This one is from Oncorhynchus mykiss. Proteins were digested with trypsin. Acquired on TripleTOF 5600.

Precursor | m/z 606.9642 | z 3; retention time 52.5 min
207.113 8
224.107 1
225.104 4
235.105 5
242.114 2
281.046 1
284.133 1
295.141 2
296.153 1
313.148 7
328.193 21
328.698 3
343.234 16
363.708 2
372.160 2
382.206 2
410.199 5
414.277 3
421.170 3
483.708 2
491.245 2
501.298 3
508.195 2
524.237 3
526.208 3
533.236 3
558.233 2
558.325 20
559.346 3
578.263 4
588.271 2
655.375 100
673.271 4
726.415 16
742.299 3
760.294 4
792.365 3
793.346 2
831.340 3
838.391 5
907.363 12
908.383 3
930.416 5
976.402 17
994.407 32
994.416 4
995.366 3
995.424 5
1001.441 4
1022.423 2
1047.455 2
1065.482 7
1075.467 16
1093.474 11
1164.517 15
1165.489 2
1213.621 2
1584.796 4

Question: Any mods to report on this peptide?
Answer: No, there is none to report.

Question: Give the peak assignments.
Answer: 343.234 y3; 414.277 y4; 501.298 y5; 558.325 y6; 655.375 y7; 328.193 y7++; 726.415 y8; 363.708 y8++; 1213.621 y12; 1584.796 y15; 235.105 b2; 907.363 b7; 994.407 b8; 1093.474 b9; 1164.517 b10; 976.402 b8-H2O; 1075.467 b9-H2O; 207.113 a2; 1065.482 a9; 242.114 int. PGS; 313.148 int. APGS; 526.208 int. SHWD

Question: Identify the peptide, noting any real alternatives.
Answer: AYFSHWDSVAPGSAPVK
Certainty: 99%
Also possible: none

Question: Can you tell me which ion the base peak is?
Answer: The signal at m/z 655.375 corresponds to y7, namely the last 7 residues (PGSAPVK), charge 1+.